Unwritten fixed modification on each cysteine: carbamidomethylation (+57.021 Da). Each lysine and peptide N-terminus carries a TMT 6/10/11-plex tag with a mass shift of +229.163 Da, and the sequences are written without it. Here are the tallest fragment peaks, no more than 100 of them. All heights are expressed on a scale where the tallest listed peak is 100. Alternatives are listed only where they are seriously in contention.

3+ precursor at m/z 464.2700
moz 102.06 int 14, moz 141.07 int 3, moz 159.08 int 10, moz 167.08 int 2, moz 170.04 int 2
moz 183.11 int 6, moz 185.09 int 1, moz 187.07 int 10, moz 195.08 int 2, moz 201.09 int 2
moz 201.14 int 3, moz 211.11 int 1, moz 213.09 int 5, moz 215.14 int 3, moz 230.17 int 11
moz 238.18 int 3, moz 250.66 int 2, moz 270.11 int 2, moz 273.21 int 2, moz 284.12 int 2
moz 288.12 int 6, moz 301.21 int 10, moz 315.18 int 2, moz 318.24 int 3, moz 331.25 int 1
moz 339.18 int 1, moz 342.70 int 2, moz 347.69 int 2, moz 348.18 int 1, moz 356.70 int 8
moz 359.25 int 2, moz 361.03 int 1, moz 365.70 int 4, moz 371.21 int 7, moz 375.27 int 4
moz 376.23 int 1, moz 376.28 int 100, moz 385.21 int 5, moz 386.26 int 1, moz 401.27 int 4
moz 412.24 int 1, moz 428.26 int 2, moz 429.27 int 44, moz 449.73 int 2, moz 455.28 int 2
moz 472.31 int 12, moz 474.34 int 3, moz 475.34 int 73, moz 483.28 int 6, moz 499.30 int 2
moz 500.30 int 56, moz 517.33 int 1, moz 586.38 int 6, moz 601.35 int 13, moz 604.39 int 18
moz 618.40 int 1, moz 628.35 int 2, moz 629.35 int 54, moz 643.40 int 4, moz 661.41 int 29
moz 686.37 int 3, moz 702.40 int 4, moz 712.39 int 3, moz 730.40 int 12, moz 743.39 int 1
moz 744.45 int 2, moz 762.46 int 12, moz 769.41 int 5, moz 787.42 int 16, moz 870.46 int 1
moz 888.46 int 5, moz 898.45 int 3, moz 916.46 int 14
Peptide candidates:
#1 AQAETGEVK - firm
Elemental formula: C54[13C]8H105N13[15N]2O20; Theoretical neutral mass: 1389.7869 Da; Precursor error: +0.9 ppm; Share of listed intensity explained: 86%; Bonds covered: 8 of 8; Precursor neutral mass: 1389.788 Da; Order not fixed by the main ion series: none
Marked peaks: 376.28 y1, 475.34 y2, 238.18 y2++, 604.39 y3, 661.41 y4, 762.46 y5, 301.21 b1, 429.27 b2, 500.30 b3, 629.35 b4, 730.40 b5, 787.42 b6, 916.46 b7, 359.25 y1-NH3, 586.38 y3-H2O, 643.40 y4-H2O, 744.45 y5-H2O, 412.24 b2-NH3, 483.28 b3-NH3, 712.39 b5-H2O, 769.41 b6-H2O, 898.45 b7-H2O, 273.21 a1, 401.27 a2, 472.31 a3, 601.35 a4, 702.40 a5, 888.46 a7, 141.07 TG-H2O internal, 159.08 TG internal, 187.07 GE internal, 201.09 AE internal, 270.11 ETG-H2O internal, 288.12 ETG internal, 102.06 imm(E), 230.17 whole tag

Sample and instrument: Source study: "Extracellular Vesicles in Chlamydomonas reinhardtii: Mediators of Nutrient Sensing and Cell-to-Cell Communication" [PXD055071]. Taxonomy: Chlamydomonas reinhardtii. Recorded for this sample: material: extracellular vesicles from culture medium. The protease here was trypsin. Recorded with HCD fragmentation (instrument: Orbitrap Fusion).